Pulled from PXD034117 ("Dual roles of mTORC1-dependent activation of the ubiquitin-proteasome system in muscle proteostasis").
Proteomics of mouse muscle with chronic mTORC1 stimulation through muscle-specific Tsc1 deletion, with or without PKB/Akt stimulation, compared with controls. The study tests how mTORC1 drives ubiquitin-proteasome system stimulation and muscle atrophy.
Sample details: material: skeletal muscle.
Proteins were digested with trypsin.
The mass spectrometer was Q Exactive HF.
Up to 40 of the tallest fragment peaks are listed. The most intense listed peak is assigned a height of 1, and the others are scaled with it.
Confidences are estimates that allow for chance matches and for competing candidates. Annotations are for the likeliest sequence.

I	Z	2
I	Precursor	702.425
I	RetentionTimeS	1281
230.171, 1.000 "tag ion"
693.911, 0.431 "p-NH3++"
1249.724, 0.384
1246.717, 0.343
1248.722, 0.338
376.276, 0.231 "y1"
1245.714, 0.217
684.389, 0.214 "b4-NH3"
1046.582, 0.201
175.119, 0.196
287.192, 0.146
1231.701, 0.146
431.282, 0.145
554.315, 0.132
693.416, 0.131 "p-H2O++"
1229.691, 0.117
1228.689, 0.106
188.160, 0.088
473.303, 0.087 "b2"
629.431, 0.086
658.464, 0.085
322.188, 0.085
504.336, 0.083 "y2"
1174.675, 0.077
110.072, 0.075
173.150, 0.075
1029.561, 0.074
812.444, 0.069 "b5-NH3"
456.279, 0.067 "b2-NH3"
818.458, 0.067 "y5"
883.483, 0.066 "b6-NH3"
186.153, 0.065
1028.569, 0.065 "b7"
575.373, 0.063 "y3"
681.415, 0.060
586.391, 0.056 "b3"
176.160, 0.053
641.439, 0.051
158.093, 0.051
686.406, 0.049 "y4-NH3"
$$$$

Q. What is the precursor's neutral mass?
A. With 1.00728 as the proton mass, (m/z − 1.00728) × 2 = 1402.835 Da.

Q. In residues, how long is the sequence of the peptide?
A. A total of 8 residues.

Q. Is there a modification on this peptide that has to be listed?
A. Yes. Modification entry: a TMT 6/10/11-plex tag on the N-terminus and a TMT 6/10/11-plex tag on K8.

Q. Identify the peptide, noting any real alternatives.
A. [TMT6plex]-SRIDQAQK[TMT6plex] - 99%

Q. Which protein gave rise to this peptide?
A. Troponin T, fast skeletal muscle (Tnnt3, Q9QZ47), residues 247 to 254.

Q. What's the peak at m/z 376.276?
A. The signal at m/z 376.276 corresponds to y1, namely the last residue (K), charge 1+.